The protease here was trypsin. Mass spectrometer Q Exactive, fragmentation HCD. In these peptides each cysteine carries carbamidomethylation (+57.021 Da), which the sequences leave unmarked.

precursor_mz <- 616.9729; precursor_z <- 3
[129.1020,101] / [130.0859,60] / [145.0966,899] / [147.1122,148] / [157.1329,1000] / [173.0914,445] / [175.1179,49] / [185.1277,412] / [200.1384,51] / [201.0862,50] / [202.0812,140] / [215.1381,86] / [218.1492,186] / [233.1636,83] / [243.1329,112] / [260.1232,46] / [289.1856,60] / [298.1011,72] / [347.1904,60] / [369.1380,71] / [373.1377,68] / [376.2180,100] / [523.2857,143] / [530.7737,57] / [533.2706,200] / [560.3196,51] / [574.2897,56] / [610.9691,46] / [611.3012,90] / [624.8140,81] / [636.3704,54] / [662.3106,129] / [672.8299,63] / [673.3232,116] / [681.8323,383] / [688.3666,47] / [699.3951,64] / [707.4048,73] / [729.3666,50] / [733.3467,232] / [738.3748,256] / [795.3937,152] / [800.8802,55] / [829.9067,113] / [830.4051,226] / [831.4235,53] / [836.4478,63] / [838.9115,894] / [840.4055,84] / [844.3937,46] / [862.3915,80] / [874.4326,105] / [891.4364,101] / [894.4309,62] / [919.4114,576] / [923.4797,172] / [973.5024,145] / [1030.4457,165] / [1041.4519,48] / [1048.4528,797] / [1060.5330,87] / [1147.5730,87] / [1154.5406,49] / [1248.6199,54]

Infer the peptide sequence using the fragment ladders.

Precursor at m/z 616.9729 and 3+, hence neutral mass 1847.897 Da.

The y ladder begins at 19.018 (water plus a proton) and is read from the C-terminus:
y1 147.1122: +128.0944 = K
y2 218.1492: +71.0370 = A
y3 289.1856: +71.0364 = A
y4 376.2180: +87.0324 = S
y5 523.2857: +147.0677 = F
y6 636.3704: +113.0847 = L/I
y7 707.4048: +71.0344 = A
y8 836.4478: +129.0430 = E
y9 923.4797: +87.0319 = S
y10 1060.5330: +137.0533 = H
y11 1147.5730: +87.0400 = S
y12 1248.6199: +101.0469 = T
Step from the final y ion to the whole peptide (MH+): 600.28 = an unassigned stretch

Reading the b ions from the N-terminus, with a proton (1.007) as the start:
b2 173.0914: +172.0841 = a gap (could be A + T, in either order)
b3 260.1232: +87.0318 = S

Between the cleavages of b 260.1232 and y 1248.6199, by the precursor mass: 341.17 = an unassigned stretch

Reading, N- to C-terminus: <172.0841>S<341.17>TSHSEALFSAAK (unresolved stretches are given as masses). L = Leu or Ile.

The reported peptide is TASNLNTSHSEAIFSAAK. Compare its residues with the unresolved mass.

172.0841: TA, 172.085 by calculation
341.17: NLN, 341.170 by calculation
Whole peptide: calculated 1847.901 Da, measured 1847.897.

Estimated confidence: 0.99
What each peak is:
* 129.1020 = y1-H2O
* 130.0859 = y1-NH3
* 145.0966 = y3++
* 147.1122 = y1
* 157.1329 = int AI-CO
* 173.0914 = b2
* 185.1277 = int AI
* 200.1384 = y2-H2O
* 201.0862 = int EA
* 202.0812 = int SN
* 218.1492 = y2
* 260.1232 = b3
* 289.1856 = y3
* 376.2180 = y4
* 523.2857 = y5
* 530.7737 = y10++
* 574.2897 = y11++
* 610.9691 = precursor-H2O+++
* 611.3012 = precursor-NH3+++
* 624.8140 = y12++
* 636.3704 = y6
* 672.8299 = y13-H2O++
* 673.3232 = y13-NH3++
* 681.8323 = y13++
* 707.4048 = y7
* 729.3666 = y14-H2O++
* 738.3748 = y14++
* 795.3937 = y15++
* 829.9067 = y16-H2O++
* 830.4051 = y16-NH3++
* 836.4478 = y8
* 838.9115 = y16++
* 874.4326 = y17++
* 923.4797 = y9
* 1060.5330 = y10
* 1147.5730 = y11
* 1248.6199 = y12